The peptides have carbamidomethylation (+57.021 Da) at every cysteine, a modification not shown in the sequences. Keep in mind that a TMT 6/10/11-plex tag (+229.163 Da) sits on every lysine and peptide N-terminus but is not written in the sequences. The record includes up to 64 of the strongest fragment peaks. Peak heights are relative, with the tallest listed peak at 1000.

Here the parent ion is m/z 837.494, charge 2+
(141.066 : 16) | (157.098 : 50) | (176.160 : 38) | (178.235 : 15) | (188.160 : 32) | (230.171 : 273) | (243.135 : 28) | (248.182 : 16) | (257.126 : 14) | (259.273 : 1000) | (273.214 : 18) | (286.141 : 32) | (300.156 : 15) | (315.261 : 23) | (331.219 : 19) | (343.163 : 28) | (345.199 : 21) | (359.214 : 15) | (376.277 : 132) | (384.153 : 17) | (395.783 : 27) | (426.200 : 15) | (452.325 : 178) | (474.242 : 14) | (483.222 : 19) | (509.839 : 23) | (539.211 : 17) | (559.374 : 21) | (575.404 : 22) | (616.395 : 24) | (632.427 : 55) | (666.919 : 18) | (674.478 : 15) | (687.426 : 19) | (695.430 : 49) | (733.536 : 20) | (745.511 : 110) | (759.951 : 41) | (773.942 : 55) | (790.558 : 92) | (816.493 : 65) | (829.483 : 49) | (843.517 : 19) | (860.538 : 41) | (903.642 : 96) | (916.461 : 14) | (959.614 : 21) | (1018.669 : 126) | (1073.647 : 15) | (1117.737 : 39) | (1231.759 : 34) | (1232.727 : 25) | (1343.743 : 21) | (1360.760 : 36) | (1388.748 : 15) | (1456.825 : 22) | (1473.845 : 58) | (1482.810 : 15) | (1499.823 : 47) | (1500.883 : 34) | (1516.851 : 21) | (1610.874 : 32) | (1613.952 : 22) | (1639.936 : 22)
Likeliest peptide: unknown
Measured neutral mass: 1672.973 Da

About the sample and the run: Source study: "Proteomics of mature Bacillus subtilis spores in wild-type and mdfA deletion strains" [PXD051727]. The analysed material came from Bacillus subtilis PY79. Proteins were proteolysed with trypsin. Analysis was carried out on Orbitrap Fusion.